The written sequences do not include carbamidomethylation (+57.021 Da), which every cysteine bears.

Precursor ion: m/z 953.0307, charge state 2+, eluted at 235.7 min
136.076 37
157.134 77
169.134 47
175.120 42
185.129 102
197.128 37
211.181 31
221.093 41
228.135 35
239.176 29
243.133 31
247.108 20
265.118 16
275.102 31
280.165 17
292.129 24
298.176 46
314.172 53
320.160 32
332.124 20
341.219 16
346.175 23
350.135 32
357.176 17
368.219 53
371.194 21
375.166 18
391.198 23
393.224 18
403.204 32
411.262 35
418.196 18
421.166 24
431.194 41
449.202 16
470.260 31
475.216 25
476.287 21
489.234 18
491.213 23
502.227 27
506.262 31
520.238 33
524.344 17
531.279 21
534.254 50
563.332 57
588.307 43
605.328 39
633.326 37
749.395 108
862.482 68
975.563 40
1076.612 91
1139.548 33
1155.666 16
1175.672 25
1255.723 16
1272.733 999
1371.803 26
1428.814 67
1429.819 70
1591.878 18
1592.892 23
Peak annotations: imm Y at 136.076; a2+ at 157.134; int(VP-CO) at 169.134; y1+ at 175.120; b2+ at 185.129; int(VP) at 197.128; int(YG) at 221.093; int(LE) at 243.133; int(PVT-H2O) at 280.165; int(PVT) at 298.176; b3+ at 314.172; int(YGV) at 320.160; int(EYG-H2O) at 332.124; int(EYG) at 350.135; int(GEAV) at 357.176; int(IGEA) at 371.194; y3+ at 393.224; int(PVTL) at 411.262; int(EYGV) at 449.202; a5+ at 506.262; int(PVTLI) at 524.344; b5+ at 534.254; y5+ at 563.332; a6+ at 605.328; b6+ at 633.326; y7+ at 749.395; y8+ at 862.482; y9+ at 975.563; y10+ at 1076.612; y11+ at 1175.672; y12+ at 1272.733; y13+ at 1371.803; y14+ at 1428.814; y14+ M+1 at 1429.819; y15+ at 1591.878; y15+ M+1 at 1592.892
Top candidate: ALEYGVPVTLIGEAVFAR (secure)
Share of listed intensity explained: 77%
Cleavages seen: 13 of 17
Order not shown by the fragments: A1-L2, G12-E13, A14-V15, F16-A17

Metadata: The sample comes from Homo sapiens. The sample: material: colon mucosa biopsy (sigmoid); clinical group: ulcerative colitis (non-inflamed tissue); method: nanoLC C18, Q Exactive Plus, positive DDA, label-free. Fragmentation type: HCD.